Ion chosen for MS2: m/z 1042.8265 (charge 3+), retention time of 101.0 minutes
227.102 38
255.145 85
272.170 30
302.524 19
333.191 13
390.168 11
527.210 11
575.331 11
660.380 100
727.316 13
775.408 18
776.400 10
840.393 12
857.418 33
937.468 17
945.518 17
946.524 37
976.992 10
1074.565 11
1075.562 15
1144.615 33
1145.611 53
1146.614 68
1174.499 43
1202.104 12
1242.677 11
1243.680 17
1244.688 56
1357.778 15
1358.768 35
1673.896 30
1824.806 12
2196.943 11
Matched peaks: 255.145 = y2-NH3, 272.170 = y2, 390.168 = int PEY, 660.380 = y6, 775.408 = y7, 976.992 = y17²⁺, 1174.499 = b10, 1202.104 = y21-NH3²⁺, 1824.806 = b16
Assignment: SDDPEYPRVDTYGSLEELERDFGALPR
Match confidence: 60%
Precursor neutral mass: 3125.458 Da

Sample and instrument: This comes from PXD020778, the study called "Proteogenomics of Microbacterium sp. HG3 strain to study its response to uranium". The sample comes from Microbacterium sp. Sample conditions: strain: HG3. For digestion, trypsin was used. Which instrument? Q Exactive HF.